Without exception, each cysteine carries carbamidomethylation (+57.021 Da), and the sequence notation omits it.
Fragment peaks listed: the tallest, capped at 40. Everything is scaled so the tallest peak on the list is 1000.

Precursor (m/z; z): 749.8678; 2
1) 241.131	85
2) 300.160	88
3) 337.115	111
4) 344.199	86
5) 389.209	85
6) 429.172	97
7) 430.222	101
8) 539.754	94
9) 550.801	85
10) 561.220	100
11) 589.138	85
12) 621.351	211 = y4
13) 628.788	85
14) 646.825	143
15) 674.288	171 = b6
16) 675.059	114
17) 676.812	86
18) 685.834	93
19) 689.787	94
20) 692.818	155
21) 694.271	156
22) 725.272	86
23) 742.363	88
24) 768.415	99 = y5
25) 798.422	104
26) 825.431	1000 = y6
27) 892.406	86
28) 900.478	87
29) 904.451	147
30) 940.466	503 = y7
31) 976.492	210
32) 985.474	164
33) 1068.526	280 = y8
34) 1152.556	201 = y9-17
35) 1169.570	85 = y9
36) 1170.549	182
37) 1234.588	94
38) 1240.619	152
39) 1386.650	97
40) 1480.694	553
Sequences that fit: {"ISETQDGFFWLR": "99%"}
PTMs: none
Chemical formula: C70H99N17O20
Calculated mass: 1497.7252 Da
Intensity explained: 39%
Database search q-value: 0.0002
Source protein: Leucine rich repeat containing 37A (Lrrc37a, B1AWG4)
Residues: 3224-3235
Protein's organism: Mus musculus
Order taken from the database: I1-E3, F9-R12

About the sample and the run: Material from Mus musculus was analysed. Sample details: material: sperm from caudal epididymis; time: 8 weeks old; multiplexed genotypes: Tmem232 knockout and wild type. The sample was digested using trypsin. Instrument used: timsTOF Pro. Peaks come from MaxQuant's processed lists, in which most multiply charged fragments are given as 1+.